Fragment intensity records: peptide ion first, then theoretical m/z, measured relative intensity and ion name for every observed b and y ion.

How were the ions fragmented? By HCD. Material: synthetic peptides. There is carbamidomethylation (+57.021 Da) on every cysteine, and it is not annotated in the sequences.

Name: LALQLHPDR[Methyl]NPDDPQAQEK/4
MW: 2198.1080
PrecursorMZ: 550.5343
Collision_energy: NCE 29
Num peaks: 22
147.113 4 y1
185.128 26 b2
276.155 3 y2
350.685 3 y6++
404.214 1 y3
426.271 3 b4
475.251 5 y4
554.261 8 y14+++
591.955 4 y15+++
634.642 7 y16+++
656.318 2 y11++
672.336 100 y17+++
696.015 81 y18+++
700.362 39 y6
713.831 1 y12++
750.384 4 b13++
762.358 64 y13++
815.389 6 y7
830.887 23 y14++
887.429 17 y15++
951.459 2 y16++
1027.469 1 y9

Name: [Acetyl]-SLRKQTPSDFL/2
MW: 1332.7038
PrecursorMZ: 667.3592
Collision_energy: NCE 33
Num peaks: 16
132.102 5 y1
279.170 27 y2
378.722 8 b6++
399.235 13 b3
427.248 5 b7++
470.764 15 b8++
527.330 12 b4
528.278 100 b9++
578.282 31 y5
601.812 20 b10++
655.389 20 b5
679.330 6 y6
756.436 39 b6
853.489 3 b7
940.521 6 b8
1055.548 32 b9

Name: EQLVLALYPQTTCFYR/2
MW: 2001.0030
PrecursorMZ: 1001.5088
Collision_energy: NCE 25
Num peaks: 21
175.119 2 y1
258.108 8 b2
338.182 1 y2
371.193 18 b3
470.261 12 b4
583.345 8 b5
618.279 1 y9++
645.281 2 y4
654.382 20 b6
746.329 2 y5
767.466 17 b7
847.377 2 y6
930.529 14 b8
975.435 1 y7
1072.488 100 y8
1235.551 57 y9
1348.635 28 y10
1419.673 29 y11
1532.757 25 y12
1631.825 5 y13
1744.909 2 y14

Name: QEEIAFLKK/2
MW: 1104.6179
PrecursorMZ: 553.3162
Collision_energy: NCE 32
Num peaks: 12
147.113 35 y1
258.108 23 b2
275.208 40 y2
360.244 7 y6++
387.151 8 b3
388.292 24 y3
535.360 27 y4
606.397 100 y5
719.481 42 y6
848.524 49 y7
959.520 9 b8
977.567 20 y8

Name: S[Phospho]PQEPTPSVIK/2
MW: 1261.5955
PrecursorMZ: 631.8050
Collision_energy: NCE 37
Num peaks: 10
147.113 98 y1
260.197 95 y2
265.058 8 b2
359.265 10 y3
371.229 25 y7++
393.117 18 b3
543.350 92 y5
644.398 10 y6
741.451 100 y7
870.493 38 y8

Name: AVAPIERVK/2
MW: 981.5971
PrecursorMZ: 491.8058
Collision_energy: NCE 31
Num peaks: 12
147.113 9 y1
171.113 47 b2
242.150 14 b3
322.708 2 y5++
371.235 100 y6++
402.282 3 y3
406.753 64 y7++
456.287 2 y8++
531.325 11 y4
644.409 12 y5
741.462 65 y6
812.499 32 y7

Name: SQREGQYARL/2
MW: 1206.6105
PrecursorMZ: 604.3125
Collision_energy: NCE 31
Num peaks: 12
216.098 47 b2
288.203 19 y2
359.240 17 y3
372.199 22 b3
496.767 22 y8++
501.242 34 b4
538.765 100 b9++
686.322 40 b6
707.383 71 y6
836.426 81 y7
849.385 24 b7
920.422 33 b8

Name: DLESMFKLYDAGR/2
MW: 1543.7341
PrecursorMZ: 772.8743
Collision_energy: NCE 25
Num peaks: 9
303.178 100 y3
581.268 50 y5
594.298 75 y10++
658.819 50 y11++
694.352 50 y6
715.361 50 y12++
822.447 50 y7
969.515 50 y8
1242.571 50 b10

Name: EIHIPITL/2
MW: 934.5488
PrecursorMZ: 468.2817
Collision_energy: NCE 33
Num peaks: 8
132.102 55 y1
233.150 51 y2
295.668 4 b5++
380.193 100 b3
493.277 63 b4
590.330 13 b5
703.414 20 b6
804.461 4 b7